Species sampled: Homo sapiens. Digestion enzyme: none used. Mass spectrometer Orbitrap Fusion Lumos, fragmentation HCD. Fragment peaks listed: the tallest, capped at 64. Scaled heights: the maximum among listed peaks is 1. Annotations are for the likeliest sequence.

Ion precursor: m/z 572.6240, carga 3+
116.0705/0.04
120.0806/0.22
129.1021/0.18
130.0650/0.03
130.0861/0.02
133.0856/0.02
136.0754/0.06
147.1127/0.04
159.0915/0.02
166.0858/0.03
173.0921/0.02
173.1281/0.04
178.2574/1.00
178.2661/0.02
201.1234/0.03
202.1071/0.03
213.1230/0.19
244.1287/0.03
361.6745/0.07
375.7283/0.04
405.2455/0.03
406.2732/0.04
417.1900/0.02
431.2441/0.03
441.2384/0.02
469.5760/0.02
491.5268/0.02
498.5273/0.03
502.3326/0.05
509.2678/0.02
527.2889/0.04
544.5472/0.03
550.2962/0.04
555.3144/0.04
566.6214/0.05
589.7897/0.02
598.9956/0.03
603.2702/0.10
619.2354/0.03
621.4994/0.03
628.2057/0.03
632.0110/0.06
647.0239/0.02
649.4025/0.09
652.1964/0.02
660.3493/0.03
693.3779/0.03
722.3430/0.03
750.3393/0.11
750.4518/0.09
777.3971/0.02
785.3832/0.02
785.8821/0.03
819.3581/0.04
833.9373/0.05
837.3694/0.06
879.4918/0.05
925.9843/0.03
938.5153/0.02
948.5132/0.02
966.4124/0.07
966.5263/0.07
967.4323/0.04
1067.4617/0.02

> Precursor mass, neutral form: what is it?
The neutral mass is 1714.850 Da, from (m/z − 1.00728) × 3.

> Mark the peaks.
147.1127 is y1 +K; 502.3326 is y4 +QKV; 649.4025 is y5 +F; 750.4518 is y6 +T; 375.7283 is y6++; 879.4918 is y7 +E; 966.5263 is y8 +S; 417.1900 is b3 +MRE; 603.2702 is b4 +W; 750.3393 is b5 +F; 837.3694 is b6 +S; 966.4124 is b7 +E; 1067.4617 is b8 +T; 785.3832 is b12++; 129.1021 is y1-H2O; 130.0861 is y1-NH3; 431.2441 is y7-H2O++; 948.5132 is y8-H2O; 819.3581 is b6-H2O; 722.3430 is a5; 566.6214 is p-H2O+++; 120.0806 is imm. F; 159.0915 is imm. W; 785.8821 is b12++ M+1

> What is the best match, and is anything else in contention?
MREWFSETFQKVK [0.99]

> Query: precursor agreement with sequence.
Error in ppm: 0.0 (calculated m/z 572.6240).